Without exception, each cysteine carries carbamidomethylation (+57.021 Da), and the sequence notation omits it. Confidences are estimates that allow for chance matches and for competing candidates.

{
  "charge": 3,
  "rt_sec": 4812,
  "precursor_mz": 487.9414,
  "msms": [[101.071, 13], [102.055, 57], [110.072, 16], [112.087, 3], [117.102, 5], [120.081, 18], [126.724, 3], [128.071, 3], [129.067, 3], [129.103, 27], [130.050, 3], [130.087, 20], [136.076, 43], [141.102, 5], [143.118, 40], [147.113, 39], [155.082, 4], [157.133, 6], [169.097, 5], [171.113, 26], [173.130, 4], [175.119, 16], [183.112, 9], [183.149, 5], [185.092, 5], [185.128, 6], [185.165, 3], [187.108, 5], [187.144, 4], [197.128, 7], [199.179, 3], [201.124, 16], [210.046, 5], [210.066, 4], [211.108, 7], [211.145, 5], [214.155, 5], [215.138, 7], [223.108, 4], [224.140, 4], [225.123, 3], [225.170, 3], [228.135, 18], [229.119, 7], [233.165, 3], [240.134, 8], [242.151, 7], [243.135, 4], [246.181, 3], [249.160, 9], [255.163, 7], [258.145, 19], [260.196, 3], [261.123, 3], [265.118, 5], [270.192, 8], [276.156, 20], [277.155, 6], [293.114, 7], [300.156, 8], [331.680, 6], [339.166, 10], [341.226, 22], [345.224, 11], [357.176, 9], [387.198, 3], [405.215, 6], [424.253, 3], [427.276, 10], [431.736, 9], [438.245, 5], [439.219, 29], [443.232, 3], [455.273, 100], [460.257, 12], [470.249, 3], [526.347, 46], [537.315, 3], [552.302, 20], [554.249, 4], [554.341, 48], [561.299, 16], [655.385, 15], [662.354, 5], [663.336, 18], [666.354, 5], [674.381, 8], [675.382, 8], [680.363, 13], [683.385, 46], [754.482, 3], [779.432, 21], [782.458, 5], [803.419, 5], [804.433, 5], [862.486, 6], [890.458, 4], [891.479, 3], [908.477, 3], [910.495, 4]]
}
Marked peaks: 147.113 y(1)+ +K, 276.156 y(2)+ +E, 439.219 y(3)+ +Y, 552.302 y(4)+ +L, 680.363 y(5)+ +Q, 779.432 y(6)+ +V, 908.477 y(7)+ +E, 561.299 y(9)++ +NV, 270.192 b(2)+ +RL, 341.226 b(3)+ +A, 455.273 b(4)+ +N, 554.341 b(5)+ +V, 683.385 b(6)+ +E, 782.458 b(7)+ +V, 129.103 y(1)-H2O+, 130.087 y(1)-NH3+, 258.145 y(2)-H2O+, 211.108 y(3)-H2O++, 662.354 y(5)-H2O+, 663.336 y(5)-NH3+, 331.680 y(5)-H2O++, 890.458 y(7)-H2O+, 438.245 b(4)-NH3+, 537.315 b(5)-NH3+, 666.354 b(6)-NH3+, 427.276 a(4)+, 526.347 a(5)+, 655.385 a(6)+, 157.133 internal-LA-CO, 185.128 internal-LA, 201.124 internal-VE-CO, 214.155 internal-QL-CO, 228.135 internal-VQ, 229.119 internal-VE, 242.151 internal-QL, 249.160 internal-LY-CO, 265.118 internal-YE-CO, 277.155 internal-LY, 293.114 internal-YE, 339.166 internal-EVQ-H2O, 357.176 internal-EVQ, 405.215 internal-QLY, 101.071 Q immonium, 102.055 E immonium, 112.087 R-NH3 immonium, 136.076 Y immonium
Candidate: RLANVEVQLYEK [secure]
Mods: none
Precursor mass error: +2.5 ppm
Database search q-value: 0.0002
Species: Caenorhabditis elegans
Measured neutral mass: 1460.802 Da

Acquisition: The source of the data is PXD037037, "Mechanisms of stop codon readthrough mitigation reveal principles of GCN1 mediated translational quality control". Organisms in this study: Caenorhabditis elegans and Homo sapiens. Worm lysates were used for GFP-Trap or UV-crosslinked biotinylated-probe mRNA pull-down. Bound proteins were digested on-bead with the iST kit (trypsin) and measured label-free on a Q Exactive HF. The digestion used trypsin. Acquired on Q Exactive HF with HCD.